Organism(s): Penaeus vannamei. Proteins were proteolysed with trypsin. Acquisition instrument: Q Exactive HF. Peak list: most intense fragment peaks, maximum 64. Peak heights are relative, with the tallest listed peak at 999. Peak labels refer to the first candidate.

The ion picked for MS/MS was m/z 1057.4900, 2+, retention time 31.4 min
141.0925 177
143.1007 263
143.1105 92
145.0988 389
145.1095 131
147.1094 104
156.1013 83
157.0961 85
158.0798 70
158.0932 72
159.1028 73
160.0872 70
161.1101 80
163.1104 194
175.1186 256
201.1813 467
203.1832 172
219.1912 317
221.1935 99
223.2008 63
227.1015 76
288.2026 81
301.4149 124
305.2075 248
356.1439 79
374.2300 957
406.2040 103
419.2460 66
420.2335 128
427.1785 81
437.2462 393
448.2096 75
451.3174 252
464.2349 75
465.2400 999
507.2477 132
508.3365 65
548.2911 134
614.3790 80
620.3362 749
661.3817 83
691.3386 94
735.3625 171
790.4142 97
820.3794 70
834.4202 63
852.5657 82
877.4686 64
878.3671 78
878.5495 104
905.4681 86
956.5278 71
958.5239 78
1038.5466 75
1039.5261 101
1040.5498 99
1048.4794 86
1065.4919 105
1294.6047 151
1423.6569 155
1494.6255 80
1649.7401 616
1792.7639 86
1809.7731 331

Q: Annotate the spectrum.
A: 158.0932 = y1-NH3; 175.1186 = y1; 356.1439 = internal PEE; 406.2040 = y4; 437.2462 = a1; 465.2400 = b1; 507.2477 = y5; 620.3362 = y6; 691.3386 = b3; 735.3625 = y7; 820.3794 = b4; 834.4202 = y8; 905.4681 = y9; 1048.4794 = precursor-H2O++; 1065.4919 = y10; 1294.6047 = y12; 1423.6569 = y13; 1649.7401 = y15

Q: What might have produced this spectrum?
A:
1. (itraq8)-C(cam)PEETQC(cam)AVDLTSGSR - very strong